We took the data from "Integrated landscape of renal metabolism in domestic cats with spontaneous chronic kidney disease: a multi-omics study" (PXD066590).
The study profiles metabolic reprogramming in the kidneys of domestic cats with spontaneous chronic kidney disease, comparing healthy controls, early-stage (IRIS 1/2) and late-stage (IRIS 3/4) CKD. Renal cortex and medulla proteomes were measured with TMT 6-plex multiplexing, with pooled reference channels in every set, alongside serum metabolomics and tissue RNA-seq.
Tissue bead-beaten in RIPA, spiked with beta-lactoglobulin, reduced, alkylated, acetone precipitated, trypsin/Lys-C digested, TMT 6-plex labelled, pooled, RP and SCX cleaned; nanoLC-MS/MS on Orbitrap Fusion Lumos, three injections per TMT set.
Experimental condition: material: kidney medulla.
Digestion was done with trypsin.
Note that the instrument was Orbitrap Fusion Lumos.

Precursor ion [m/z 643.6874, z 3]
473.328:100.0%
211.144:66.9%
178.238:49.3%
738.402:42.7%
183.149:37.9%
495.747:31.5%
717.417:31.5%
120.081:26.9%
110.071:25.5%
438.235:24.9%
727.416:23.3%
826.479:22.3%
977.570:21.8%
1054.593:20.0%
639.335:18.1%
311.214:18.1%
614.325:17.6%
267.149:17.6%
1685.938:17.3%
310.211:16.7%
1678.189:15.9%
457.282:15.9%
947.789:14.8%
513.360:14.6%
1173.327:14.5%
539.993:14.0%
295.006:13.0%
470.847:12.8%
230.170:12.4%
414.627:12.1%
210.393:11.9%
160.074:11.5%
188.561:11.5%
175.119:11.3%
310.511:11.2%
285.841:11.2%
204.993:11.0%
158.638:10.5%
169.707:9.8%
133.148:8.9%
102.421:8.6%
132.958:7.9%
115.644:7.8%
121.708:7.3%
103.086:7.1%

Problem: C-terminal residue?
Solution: R (arginine).

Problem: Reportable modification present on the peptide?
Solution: Yes. To report: a TMT 6/10/11-plex tag on the N-terminus.

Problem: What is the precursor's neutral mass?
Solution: Result 1928.040 Da; calc: (m/z − 1.00728) × 3.

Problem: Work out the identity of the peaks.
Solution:
* 175.119 = y1 +R
* 614.325 = y4 +YLY
* 727.416 = y5 +L
* 826.479 = y6 +V
* 1054.593 = y8 +DL
* 639.335 = b3 +(tmt)-FDF
* 738.402 = b4 +V
* 438.235 = b5++ +H
* 495.747 = b6++ +D
* 110.071 = H immonium
* 120.081 = F immonium
* 230.170 = cleaved tag

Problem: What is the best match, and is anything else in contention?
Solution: (tmt)-FDFVHDLVLYLYR [high]